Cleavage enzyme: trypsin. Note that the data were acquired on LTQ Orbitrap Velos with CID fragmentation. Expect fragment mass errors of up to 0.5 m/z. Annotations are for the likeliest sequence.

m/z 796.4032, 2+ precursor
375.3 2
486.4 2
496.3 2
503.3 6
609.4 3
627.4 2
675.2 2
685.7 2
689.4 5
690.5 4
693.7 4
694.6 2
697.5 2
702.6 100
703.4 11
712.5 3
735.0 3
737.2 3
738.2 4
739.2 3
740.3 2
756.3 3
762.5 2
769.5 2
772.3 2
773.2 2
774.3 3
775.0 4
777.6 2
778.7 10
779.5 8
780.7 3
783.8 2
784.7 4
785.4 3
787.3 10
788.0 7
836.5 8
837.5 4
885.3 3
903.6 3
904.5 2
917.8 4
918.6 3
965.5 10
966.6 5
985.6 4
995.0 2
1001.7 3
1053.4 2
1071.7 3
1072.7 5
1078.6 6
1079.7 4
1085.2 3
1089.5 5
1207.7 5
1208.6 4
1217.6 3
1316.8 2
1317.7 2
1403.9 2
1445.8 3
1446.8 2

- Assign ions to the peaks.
  - 375.3: y3
- 503.3: y4
- 689.4: y5
- 836.5: y6
- 965.5: y7
- 1078.6: y8
- 1207.7: y9
- 1403.9: y11
- 702.6: y11++
- 627.4: b6
- 903.6: b8
- 1089.5: b9
- 1217.6: b10
- 1316.8: b11
- 1445.8: b12
- 496.3: b5-H2O
- 609.4: b6-H2O
- 787.3: p-H2O++
- 837.5: y6 iso1
- 966.6: y7 iso1
- 1079.7: y8 iso1
- 1208.6: y9 iso1
- 1317.7: b11 iso1
- 1446.8: b12 iso1

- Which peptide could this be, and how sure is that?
  STPVELEFWQVEK (99%)